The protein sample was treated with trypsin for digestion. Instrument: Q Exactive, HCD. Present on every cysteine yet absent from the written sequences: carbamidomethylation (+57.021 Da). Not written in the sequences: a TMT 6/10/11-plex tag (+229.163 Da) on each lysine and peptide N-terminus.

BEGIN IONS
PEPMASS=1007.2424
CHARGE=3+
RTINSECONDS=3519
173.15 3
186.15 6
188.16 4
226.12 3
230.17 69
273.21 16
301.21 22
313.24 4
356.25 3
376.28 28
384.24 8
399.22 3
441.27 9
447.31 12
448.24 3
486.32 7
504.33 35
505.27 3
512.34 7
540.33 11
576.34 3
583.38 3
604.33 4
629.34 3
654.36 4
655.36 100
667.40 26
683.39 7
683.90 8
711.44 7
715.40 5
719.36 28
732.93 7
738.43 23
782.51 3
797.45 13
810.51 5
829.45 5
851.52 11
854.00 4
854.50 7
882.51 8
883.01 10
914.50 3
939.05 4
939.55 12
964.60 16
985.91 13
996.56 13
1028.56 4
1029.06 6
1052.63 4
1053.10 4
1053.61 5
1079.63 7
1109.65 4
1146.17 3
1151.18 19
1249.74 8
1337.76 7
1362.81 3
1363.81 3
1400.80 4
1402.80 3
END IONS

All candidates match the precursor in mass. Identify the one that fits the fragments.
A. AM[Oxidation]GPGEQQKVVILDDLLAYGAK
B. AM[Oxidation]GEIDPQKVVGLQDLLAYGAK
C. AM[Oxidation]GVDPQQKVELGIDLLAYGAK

C

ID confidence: 99%
Annotation: [(226.12, "internal PQ"), (230.17, "intact tag"), (273.21, "a1"), (301.21, "b1"), (376.28, "y1"), (384.24, "b2-CH4SO"), (399.22, "internal VELG"), (441.27, "b3-CH4SO"), (447.31, "y2"), (448.24, "b2"), (486.32, "y3-H2O"), (504.33, "y3"), (505.27, "b3"), (540.33, "b4-CH4SO"), (576.34, "a4"), (604.33, "b4"), (655.36, "b5-CH4SO"), (667.40, "y4"), (711.44, "internal PQQK"), (715.40, "b9^2+"), (719.36, "b5"), (738.43, "y5"), (810.51, "internal PQQKV"), (829.45, "b11^2+"), (851.52, "y6"), (914.50, "b13^2+"), (939.55, "internal PQQKVE"), (964.60, "y7"), (985.91, "p-CH4SO^3+"), (1028.56, "b15^2+"), (1029.06, "b15^2+ isotope"), (1079.63, "y8"), (1151.18, "y17^2+"), (1249.74, "y10"), (1362.81, "y11"), (1363.81, "y11 isotope")]